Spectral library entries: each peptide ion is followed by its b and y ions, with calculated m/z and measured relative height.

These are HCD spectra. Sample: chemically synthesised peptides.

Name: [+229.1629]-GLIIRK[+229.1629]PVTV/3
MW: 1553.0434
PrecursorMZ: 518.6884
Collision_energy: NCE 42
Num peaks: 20
118.086 8 y1+
219.134 29 y2+
287.192 16 b1+
318.202 2 y3+
391.776 29 b5++
400.276 74 b2+
415.255 11 y4+
464.811 2 y6++
513.360 100 b3+
521.353 4 y7++
570.405 4 b6++
577.895 9 y8++
618.931 8 b7++
626.444 31 b4+
634.437 6 y9++
668.466 2 b8++
772.513 12 y5+
782.545 19 b5+
928.614 2 y6+
1041.698 2 y7+

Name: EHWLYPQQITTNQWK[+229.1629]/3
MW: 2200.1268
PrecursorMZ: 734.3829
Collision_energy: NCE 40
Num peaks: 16
227.098 2 b3++
267.109 52 b2+
376.276 100 y1+
413.698 3 b6++
453.188 71 b3+
562.355 47 y2+
566.272 30 b4+
690.414 10 y3+
729.336 23 b5+
804.457 14 y4+
826.388 3 b6+
905.504 9 y5+
954.447 4 b7+
1006.552 11 y6+
1082.505 4 b8+
1119.636 5 y7+

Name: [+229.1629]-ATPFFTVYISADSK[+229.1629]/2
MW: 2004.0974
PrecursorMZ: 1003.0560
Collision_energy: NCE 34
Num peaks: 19
301.207 42 b1+
376.276 29 y1+
402.255 93 b2+
463.308 100 y2+
578.335 17 y3+
646.376 17 b4+
736.404 39 y5+
793.445 25 b5+
849.488 24 y6+
894.492 26 b6+
993.561 31 b7+
1012.551 46 y7+
1111.620 19 y8+
1156.624 23 b8+
1212.667 19 y9+
1269.708 17 b9+
1359.736 14 y10+
1542.804 23 b12+
1603.857 31 y12+

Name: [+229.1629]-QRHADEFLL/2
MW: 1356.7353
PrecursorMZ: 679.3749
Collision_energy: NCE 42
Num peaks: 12
132.102 2 y1+
245.186 4 y2+
358.229 4 b1+
361.717 7 b4++
419.230 100 b5++
483.751 69 b6++
514.330 6 b2+
557.286 18 b7++
613.828 4 b8++
837.453 14 b5+
966.495 10 b6+
1113.564 2 b7+

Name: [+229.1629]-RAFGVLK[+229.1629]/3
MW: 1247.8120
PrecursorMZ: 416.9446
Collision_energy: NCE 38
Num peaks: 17
193.639 17 b1++
229.158 4 b2++
245.184 5 y2++
302.692 3 b3++
331.203 20 b4++
376.276 100 y1+
380.737 15 b5++
386.271 6 b1+
437.279 11 b6++
457.308 2 b2+
489.360 99 y2+
604.377 2 b3+
661.398 13 b4+
760.467 13 b5+
792.518 4 y5+
863.555 4 y6+
873.551 6 b6+

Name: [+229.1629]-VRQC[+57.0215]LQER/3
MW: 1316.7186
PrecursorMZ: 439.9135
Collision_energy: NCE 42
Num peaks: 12
175.119 100 y1+
243.174 11 b2++
304.162 17 y2+
329.239 26 b1+
387.218 12 b4++
432.220 29 y3+
443.760 6 b5++
485.340 13 b2+
495.251 7 y7++
507.789 14 b6++
545.304 18 y4+
705.335 14 y5+

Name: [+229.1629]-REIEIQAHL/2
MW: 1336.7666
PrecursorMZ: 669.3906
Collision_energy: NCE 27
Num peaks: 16
269.161 31 y2+
340.198 11 y3+
386.271 2 b1+
468.257 5 y4+
499.795 6 b6++
515.314 3 b2+
535.314 22 b7++
581.341 6 y5+
603.843 100 b8++
628.398 1 b3+
710.383 2 y6+
757.441 7 b4+
870.525 4 b5+
952.510 1 y8+
998.583 11 b6+
1069.620 26 b7+

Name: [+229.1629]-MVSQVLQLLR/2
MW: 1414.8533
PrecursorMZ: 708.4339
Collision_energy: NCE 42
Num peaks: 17
175.119 100 y1+
288.203 11 y2+
361.211 88 b1+
401.287 10 y3+
460.279 35 b2+
529.346 6 y4+
547.311 20 b3+
642.430 14 y5+
675.370 90 b4+
741.498 7 y6+
774.438 84 b5+
869.557 9 y7+
887.522 41 b6+
956.589 38 y8+
1015.581 29 b7+
1055.657 33 y9+
1128.665 6 b8+